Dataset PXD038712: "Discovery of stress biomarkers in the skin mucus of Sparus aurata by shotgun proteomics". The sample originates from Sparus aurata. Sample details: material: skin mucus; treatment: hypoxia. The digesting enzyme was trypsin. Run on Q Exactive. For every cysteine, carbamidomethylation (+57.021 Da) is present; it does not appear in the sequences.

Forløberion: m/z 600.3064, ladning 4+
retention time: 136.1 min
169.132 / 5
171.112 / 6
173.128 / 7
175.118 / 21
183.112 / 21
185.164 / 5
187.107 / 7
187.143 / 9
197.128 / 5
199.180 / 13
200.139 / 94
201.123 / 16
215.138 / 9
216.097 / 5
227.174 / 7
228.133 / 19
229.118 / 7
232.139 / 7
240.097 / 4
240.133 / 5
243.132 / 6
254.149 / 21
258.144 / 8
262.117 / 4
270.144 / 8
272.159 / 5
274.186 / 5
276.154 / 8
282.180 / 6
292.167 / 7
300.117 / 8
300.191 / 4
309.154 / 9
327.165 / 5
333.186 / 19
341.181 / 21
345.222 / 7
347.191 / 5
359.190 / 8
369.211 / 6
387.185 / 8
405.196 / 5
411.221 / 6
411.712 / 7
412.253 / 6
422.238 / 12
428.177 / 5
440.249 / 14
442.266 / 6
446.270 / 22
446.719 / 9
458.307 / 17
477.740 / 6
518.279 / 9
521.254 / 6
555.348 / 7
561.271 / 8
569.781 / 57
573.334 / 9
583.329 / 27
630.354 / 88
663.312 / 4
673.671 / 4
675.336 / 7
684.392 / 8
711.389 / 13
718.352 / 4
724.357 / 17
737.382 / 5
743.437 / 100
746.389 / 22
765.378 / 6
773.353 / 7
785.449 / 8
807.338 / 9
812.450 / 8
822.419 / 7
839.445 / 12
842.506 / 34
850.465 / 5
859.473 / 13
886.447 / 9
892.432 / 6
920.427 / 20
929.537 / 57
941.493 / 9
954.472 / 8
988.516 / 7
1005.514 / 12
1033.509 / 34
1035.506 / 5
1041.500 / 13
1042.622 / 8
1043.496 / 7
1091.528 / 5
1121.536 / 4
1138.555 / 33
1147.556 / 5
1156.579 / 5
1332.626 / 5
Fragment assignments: 175.118 -> y1; 333.186 -> y3; 446.270 -> y4; 583.329 -> y5; 292.167 -> y5(2+); 711.389 -> y6; 839.445 -> y7; 954.472 -> y8; 477.740 -> y8(2+); 1041.500 -> y9; 521.254 -> y9(2+); 1138.555 -> y10; 569.781 -> y10(2+); 675.336 -> y17(3+); 724.357 -> y18(3+); 228.133 -> b2; 1147.556 -> b9; 1033.509 -> b17(2+); 718.352 -> b18(3+); 347.191 -> y6-18(2+); 822.419 -> y7-17; 411.221 -> y7-18(2+); 411.712 -> y7-17(2+); 1121.536 -> y10-17; 561.271 -> y10-17(2+); 200.139 -> a2; 300.117 -> internal PSD; 428.177 -> internal PSDQ
Likeliest peptide: NIFNEMRELIPSDQQHLSAR (0.99)
PTMs: none; Molecular formula: C102H164N32O33S; Explained intensity: 36%; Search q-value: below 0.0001; From protein: Crystallin, lambda 1 (CRYL1, A0A671UE50); Measured neutral mass: 2397.196 Da; Residues whose order the peaks leave open: N1-I2, N4-L9
Probable co-eluting peptide: ASLSVLGDILGR, charge 2, m/z 600.85; its peaks: 232.139 -> y2; 272.159 -> b3; 345.222 -> y3; 359.190 -> b4; 458.307 -> y4; 573.334 -> y5; 630.354 -> y6; 743.437 -> y7; 842.506 -> y8; 929.537 -> y9; 1042.622 -> y10